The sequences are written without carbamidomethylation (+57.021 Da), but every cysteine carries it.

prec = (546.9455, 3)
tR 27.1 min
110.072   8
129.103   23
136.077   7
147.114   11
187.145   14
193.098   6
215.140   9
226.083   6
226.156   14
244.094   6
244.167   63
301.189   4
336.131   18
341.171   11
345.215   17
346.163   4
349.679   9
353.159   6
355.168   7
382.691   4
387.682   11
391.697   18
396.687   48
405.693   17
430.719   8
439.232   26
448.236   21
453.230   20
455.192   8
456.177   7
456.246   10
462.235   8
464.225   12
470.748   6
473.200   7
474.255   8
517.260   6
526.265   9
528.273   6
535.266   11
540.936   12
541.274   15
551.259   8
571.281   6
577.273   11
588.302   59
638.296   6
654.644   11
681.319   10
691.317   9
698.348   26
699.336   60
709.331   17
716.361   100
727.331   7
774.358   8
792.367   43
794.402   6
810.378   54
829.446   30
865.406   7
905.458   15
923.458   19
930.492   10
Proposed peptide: [Gln->pyro-Glu]-QSHKSSATIQNETPK (confident, 99%)
Modified residues: cyclisation to pyroglutamate on the N-terminus
Chemical formula: C68H111N21O26
Mass error: +8.4 ppm
Bonds covered: 12 of 14
From protein: Protein FAM76B (FAM76B, Q5HYJ3)
Residues: 203-217
Fragment matches:
716.361  y6
244.167  y2
699.336  y6-17
588.302  y5
810.378  b8
396.687  b8-18(2+)
792.367  b8-18
829.446  y7
698.348  y6-18
129.103  y1-18
453.230  b9-18(2+)
923.458  b9
336.131  b3
709.331  b7
345.215  y3
405.693  b8(2+)
905.458  b9-18
541.274  prec-17(3+)
226.156  y2-18
187.145  TI-28 internal
540.936  prec-18(3+)
464.225  b4
147.114  y1
930.492  y8
456.246  y4-18
349.679  y6-18(2+)
691.317  b7-18
526.265  b10(2+)
215.140  TI internal
462.235  b9(2+)
474.255  y4
110.072  immonium H
551.259  b5
473.200  QNET internal
355.168  b7(2+)
244.094  NE internal
226.083  NE-18 internal
638.296  b6
517.260  b10-18(2+)
346.163  b7-18(2+)

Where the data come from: Biological source: Homo sapiens. The protease used was trypsin. How were the ions fragmented? By HCD.